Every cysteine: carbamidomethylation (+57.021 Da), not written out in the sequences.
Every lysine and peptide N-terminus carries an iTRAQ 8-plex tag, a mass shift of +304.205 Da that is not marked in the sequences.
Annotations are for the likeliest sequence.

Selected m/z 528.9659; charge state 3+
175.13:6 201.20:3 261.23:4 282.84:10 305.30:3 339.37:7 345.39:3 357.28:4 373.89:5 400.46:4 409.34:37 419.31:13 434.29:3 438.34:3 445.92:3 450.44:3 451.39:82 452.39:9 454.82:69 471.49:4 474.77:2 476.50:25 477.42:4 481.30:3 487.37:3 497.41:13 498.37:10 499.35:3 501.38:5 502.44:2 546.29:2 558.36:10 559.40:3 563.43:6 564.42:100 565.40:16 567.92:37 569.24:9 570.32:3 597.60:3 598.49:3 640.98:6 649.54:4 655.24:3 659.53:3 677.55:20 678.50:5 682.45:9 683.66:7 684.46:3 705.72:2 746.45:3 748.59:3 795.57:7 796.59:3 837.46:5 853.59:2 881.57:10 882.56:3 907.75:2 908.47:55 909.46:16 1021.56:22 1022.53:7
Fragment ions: 451.39: y1 +K; 564.42: y2 +L; 282.84: y2 2+; 677.55: y3 +I; 748.59: y4 +A; 434.29: b1 +E; 563.43: b2 +E; 837.46: b4 +NC; 419.31: b4 2+; 908.47: b5 +A; 1021.56: b6 +I; 567.92: b7 2+ +L; 454.82: y5 2+ or b5 2+; 452.39: y1 isotope; 565.40: y2 isotope; 678.50: y3 isotope; 909.46: b5 isotope
Potential peptides: {"EENCAILK": "almost certain"}
Modified residues: only the fixed ones | Chemical formula: C54[13C]14H117N17[15N]2O21S | Monoisotopic mass: 1583.8803 Da | Mass error: -2.8 ppm | Intensity explained: 64% | Backbone bonds with an ion: 6 of 7 | Order not fixed by the main ion series: N3-C4

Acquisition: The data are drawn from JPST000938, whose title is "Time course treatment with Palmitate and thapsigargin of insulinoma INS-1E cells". Origin (species): Rattus rattus. The sample: material: INS-1E insulinoma cells; strain: INS-1E. Protease for the digest: trypsin. The measurements used LTQ Orbitrap Velos as the mass spectrometer and CID for fragmentation. Fragment tolerance: 0.5 m/z.